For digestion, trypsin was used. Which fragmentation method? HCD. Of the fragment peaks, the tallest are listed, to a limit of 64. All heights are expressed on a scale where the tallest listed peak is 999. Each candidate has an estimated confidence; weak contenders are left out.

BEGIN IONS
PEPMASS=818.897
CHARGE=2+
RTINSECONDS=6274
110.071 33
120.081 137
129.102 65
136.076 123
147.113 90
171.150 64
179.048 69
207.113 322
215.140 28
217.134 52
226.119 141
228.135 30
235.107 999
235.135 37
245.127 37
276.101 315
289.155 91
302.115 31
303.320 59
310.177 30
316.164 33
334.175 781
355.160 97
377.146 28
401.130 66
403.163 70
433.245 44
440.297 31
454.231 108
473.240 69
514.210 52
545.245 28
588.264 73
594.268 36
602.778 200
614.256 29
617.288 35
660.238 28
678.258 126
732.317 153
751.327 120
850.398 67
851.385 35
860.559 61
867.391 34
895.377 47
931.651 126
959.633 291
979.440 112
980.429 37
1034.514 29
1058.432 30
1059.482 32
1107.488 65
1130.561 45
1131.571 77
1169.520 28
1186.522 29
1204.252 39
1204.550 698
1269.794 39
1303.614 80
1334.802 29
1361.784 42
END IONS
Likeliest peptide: SFVVPQEVYDYYK
Confidence: high, 99%
Chemical formula: C79H109N15O23
Calculated monoisotopic mass: 1635.7821 Da
Intensity explained: 67%
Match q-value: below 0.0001
Observed mass: 1635.779 Da
Residues whose order the peaks leave open: S1-F2
Matched peaks:
147.11: y1
310.18: y2
473.24: y3
588.26: y4
751.33: y5
850.40: y6
979.44: y7
1107.49: y8
1204.55: y9
602.78: y9 2+
1303.61: y10
235.11: b2
334.18: b3
433.25: b4
129.10: y1-H2O
545.25: y8-H2O 2+
594.27: y9-NH3 2+
316.16: b3-H2O
207.11: a2
226.12: internal PQ
355.16: internal PQE
454.23: internal VPQE
617.29: internal PQEVY
732.32: internal PQEVYD
120.08: immonium F
136.08: immonium Y